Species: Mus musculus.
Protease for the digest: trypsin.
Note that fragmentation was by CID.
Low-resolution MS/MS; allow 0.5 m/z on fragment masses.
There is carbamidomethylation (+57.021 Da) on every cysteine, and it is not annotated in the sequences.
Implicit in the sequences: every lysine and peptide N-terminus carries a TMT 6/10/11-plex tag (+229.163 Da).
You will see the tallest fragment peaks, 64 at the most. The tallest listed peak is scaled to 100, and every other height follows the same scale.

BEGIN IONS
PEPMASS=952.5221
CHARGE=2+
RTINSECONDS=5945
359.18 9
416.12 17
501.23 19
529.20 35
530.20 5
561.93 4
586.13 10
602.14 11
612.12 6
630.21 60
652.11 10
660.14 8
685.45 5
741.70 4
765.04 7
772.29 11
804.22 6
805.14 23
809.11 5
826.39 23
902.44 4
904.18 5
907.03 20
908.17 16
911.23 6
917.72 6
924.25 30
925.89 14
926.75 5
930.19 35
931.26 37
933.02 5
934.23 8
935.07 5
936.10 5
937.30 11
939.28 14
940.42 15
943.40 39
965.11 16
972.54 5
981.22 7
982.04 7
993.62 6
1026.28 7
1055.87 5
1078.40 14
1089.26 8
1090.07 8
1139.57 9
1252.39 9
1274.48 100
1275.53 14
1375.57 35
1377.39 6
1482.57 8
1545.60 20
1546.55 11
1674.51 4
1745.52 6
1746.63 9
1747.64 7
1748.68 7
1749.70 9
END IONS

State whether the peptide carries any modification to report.
No, none to report.

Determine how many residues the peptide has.
The peptide is 15 residues long.

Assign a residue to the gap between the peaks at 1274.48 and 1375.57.
The observed gap, 101.09, agrees with the residue mass of threonine (T), 101.05.

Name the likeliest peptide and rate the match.
EGLTPVLSLLTECSR [0.99]

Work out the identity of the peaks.
652.11 y5 | 1078.40 y9 | 1274.48 y11 +PV | 1375.57 y12 +T | 1545.60 y14 +GL | 359.18 b1 +E | 416.12 b2 +G | 529.20 b3 +L | 630.21 b4 +T | 826.39 b6 +PV | 939.28 b7 +L | 1139.57 b9 +SL | 1482.57 b12 +LTE | 612.12 b4-H2O | 501.23 a3 | 602.14 a4 | 943.40 precursor-H2O^2 | 530.20 b3 isotope | 1275.53 y11 isotope | 1546.55 y14 isotope

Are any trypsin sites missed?
Zero.